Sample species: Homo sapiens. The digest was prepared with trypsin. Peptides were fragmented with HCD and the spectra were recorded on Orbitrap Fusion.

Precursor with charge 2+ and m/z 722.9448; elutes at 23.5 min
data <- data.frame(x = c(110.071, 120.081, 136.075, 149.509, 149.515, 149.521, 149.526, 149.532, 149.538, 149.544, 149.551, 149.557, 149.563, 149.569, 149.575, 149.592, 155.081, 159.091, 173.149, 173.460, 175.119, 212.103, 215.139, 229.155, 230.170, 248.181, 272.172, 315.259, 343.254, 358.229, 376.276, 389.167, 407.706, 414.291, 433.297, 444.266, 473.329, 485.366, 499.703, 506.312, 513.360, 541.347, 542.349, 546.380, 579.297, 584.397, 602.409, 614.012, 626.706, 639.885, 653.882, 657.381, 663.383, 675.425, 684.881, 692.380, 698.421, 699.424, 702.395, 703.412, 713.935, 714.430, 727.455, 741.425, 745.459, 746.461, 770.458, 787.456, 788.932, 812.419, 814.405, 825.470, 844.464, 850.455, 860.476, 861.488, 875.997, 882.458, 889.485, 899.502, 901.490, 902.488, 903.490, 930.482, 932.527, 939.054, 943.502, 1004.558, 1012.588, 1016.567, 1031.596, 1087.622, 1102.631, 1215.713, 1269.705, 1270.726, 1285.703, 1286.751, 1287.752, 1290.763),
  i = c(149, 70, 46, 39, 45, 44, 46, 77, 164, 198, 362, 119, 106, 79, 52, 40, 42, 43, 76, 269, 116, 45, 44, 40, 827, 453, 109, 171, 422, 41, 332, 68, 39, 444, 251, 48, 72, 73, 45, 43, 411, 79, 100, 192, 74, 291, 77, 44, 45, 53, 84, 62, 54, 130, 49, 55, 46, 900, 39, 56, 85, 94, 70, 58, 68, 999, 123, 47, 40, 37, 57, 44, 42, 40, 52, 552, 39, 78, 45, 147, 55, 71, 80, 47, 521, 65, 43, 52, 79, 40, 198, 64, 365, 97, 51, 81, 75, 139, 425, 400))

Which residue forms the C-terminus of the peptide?
The residue is lysine (K).

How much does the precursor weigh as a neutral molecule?
With 1.00728 as the proton mass, (m/z − 1.00728) × 2 = 1443.875 Da.

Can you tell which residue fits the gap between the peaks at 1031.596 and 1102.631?
It works out to 71.035, which fits alanine (A) (residue mass 71.037).

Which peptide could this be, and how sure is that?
{"(+229.16)-LAVAN(+0.98)AELGK(+229.16)": "99%"}

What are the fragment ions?
376.276 y1, 433.297 y2, 546.380 y3, 675.425 y4, 746.461 y5, 861.488 y6, 932.527 y7, 1031.596 y8, 1102.631 y9, 343.254 b1, 414.291 b2, 513.360 b3, 584.397 b4, 699.424 b5, 770.458 b6, 899.502 b7, 1012.588 b8, 844.464 y6-NH3, 315.259 a1, 485.366 a3, 713.935 p-H2O++, 714.430 p-NH3++, 230.170 tag ion

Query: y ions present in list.
y1, y2, y3, y4, y5, y6, y7, y8 and y9.

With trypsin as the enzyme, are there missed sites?
No.